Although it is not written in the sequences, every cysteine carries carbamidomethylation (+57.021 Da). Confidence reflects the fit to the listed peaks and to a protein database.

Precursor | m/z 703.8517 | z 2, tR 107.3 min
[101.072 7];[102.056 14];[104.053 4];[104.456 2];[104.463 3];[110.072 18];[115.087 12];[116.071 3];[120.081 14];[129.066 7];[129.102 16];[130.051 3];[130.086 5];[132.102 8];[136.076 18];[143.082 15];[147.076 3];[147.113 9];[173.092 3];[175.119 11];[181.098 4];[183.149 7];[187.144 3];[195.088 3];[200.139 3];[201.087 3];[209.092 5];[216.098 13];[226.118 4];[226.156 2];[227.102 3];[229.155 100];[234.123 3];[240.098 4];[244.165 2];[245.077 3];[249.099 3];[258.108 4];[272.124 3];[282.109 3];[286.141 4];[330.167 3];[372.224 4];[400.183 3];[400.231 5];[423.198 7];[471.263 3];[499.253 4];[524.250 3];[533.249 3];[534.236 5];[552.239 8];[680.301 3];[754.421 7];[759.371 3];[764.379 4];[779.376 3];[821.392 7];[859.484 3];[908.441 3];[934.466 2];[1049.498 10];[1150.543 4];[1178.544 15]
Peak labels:
mz,ion
101.072,imm(Q)
102.056,imm(E)
110.072,imm(H)
115.087,a(2)
132.102,y(1)
143.082,b(2)
173.092,internal AE-CO
195.088,internal HG
201.087,internal AE
209.092,internal EP-H2O
227.102,internal EP
229.155,y(2)
240.098,internal EQ-H2O
245.077,internal DE
258.108,internal EQ
272.124,b(3)
286.141,internal GLD
400.183,b(4)
423.198,internal HGLD
499.253,b(5)
764.379,b(7)
821.392,b(8)
908.441,y(8)
934.466,b(9)
1049.498,b(10)
1150.543,a(11)
1178.544,b(11)
Leading candidate: AAEQVQHGLDEPI
P(correct): 0.99
Runners-up: n/a
Modifications: none; Chemical formula: C60H95N17O22; Calculated mass: 1405.6838 Da; Mass error: +3.6 ppm; Bond coverage: 10 of 12; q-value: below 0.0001; Protein: Anthranilate synthase component 1 (trpE, A0ABR4RLE2)

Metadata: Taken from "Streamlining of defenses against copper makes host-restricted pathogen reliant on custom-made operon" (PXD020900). Derived from Bordetella bronchiseptica. Recorded for this sample: material: cells; medium: Stainer-Scholte medium. Proteins were cut into peptides with trypsin. For these measurements the instrument was Q Exactive.